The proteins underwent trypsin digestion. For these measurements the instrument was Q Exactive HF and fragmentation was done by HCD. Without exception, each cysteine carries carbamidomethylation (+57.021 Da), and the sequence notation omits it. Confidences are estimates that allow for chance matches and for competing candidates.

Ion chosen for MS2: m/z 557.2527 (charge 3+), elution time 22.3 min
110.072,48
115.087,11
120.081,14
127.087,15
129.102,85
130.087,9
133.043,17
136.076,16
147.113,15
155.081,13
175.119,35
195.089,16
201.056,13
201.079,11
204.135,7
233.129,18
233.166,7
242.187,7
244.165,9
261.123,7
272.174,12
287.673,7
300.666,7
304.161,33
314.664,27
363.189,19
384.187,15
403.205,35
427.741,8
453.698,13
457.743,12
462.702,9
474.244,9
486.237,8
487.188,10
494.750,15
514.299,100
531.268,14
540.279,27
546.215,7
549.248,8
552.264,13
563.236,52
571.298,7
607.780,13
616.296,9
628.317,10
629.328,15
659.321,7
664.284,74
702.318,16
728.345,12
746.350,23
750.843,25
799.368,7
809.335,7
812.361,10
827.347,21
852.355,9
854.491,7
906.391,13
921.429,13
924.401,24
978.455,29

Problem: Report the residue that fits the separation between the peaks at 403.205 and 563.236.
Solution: Gap: 160.031 | Match: cysteine (C) with carbamidomethylation | Residue mass: 160.031

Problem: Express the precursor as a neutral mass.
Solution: Evaluating 3 × (m/z − 1.00728) gives 1668.736 Da.

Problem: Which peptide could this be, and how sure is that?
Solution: LKGEACSPYTCGNGR
Probability: 0.99
Not ruled out: -

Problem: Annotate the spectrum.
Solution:
133.043: imm. C(cam)
136.076: imm. Y
175.119: y(1)
242.187: b(2)
403.205: y(4)
453.698: y(8)-H2O++
462.702: y(8)++
563.236: y(5)
659.321: b(6)
664.284: y(6)
728.345: b(7)-H2O
746.350: b(7)
809.335: y(7)-H2O
827.347: y(7)
906.391: y(8)-H2O
924.401: y(8)